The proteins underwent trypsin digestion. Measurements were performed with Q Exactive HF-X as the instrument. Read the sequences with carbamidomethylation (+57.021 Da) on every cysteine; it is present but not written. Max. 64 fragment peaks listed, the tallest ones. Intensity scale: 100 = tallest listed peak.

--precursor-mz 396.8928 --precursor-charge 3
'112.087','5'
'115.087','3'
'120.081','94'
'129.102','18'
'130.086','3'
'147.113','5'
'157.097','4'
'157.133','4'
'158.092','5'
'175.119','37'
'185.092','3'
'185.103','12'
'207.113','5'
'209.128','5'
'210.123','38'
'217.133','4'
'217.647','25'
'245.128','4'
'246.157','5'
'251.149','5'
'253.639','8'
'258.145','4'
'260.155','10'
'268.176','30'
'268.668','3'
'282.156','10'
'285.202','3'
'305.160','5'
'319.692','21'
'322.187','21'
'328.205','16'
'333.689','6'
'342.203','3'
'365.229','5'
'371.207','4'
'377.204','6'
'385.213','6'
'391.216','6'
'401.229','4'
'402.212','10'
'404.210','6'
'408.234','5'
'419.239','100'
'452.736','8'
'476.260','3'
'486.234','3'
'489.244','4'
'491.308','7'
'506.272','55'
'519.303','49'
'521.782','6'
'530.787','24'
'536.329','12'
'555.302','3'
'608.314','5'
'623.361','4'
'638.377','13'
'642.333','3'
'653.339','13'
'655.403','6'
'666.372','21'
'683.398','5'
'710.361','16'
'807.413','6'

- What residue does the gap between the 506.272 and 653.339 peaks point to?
  With a residue mass of 147.068, phenylalanine (F) matches the gap of 147.067.

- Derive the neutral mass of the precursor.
  1187.657 Da, i.e. (m/z − 1.00728) × 3.

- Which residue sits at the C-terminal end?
  R (arginine).

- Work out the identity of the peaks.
  175.119 = y1 +R, 322.187 = y2 +F, 419.239 = y3 +P, 210.123 = y3^2+, 506.272 = y4 +S, 253.639 = y4^2+, 653.339 = y5 +F, 710.361 = y6 +G, 807.413 = y7 +P, 404.210 = y7^2+, 452.736 = y8^2+ +P, 530.787 = y9^2+ +R, 285.202 = b2 +KR, 536.329 = b5 +PPG, 268.668 = b5^2+, 683.398 = b6 +F, 342.203 = b6^2+, 158.092 = y1-NH3, 305.160 = y2-NH3, 401.229 = y3-H2O, 402.212 = y3-NH3, 489.244 = y4-NH3, 245.128 = y4-NH3^2+, 521.782 = y9-H2O^2+, 268.176 = b2-NH3, 365.229 = b3-NH3, 519.303 = b5-NH3, 260.155 = b5-NH3^2+, 666.372 = b6-NH3, 333.689 = b6-NH3^2+, 377.204 = b7-NH3^2+, 655.403 = a6, 391.216 = prec-NH3^3+, 157.097 = internal-SP-CO, 185.092 = internal-SP, 408.234 = internal-RPPG, 486.234 = internal-PPGFS, 112.087 = imm(R-NH3), 120.081 = imm(F)

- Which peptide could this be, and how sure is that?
  - KRPPGFSPFR (confidence 99%)

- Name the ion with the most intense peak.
  m/z 419.239 is identified as y3, representing the last 3 residues (PFR), charge 1+.

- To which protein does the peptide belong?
  Kininogen-1 (KNG1, P01042, Homo sapiens), residues 380 to 389.

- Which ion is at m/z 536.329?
  Identity of m/z 536.329: b5 - the first 5 residues (KRPPG), charge 1+.

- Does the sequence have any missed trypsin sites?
  1; cleavage was missed after K1.